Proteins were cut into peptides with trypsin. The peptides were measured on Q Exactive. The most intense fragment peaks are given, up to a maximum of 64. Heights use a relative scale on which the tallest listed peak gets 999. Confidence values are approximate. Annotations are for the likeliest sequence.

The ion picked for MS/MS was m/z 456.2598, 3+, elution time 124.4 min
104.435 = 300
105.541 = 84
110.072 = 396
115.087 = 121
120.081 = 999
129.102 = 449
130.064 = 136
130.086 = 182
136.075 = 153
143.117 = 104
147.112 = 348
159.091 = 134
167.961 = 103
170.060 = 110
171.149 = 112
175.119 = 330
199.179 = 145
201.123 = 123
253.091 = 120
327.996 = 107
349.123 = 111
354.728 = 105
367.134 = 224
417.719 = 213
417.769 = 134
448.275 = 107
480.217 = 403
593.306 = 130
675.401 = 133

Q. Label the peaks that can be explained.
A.
147.112  y1 +K
448.275  y4 +TLS
675.401  y6 +VQ
253.091  b2 +HD
367.134  b3 +N
480.217  b4 +L
593.306  b5 +L
129.102  y1-18
130.086  y1-17
349.123  b3-18
110.072  imm. H

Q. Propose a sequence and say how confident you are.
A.
#1 HDNLLVVQTLSK - 99%

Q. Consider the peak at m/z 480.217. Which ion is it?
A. The ion b4 gives the peak at m/z 480.217; it corresponds to the first 4 residues (HDNL), charge 1+.

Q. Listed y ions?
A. y1, y4 and y6.

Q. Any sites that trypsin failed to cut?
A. Missed sites: 0.

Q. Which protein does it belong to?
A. Histidinol-phosphate aminotransferase 1 (hisC1, Q7WHN5), residues 202 to 213.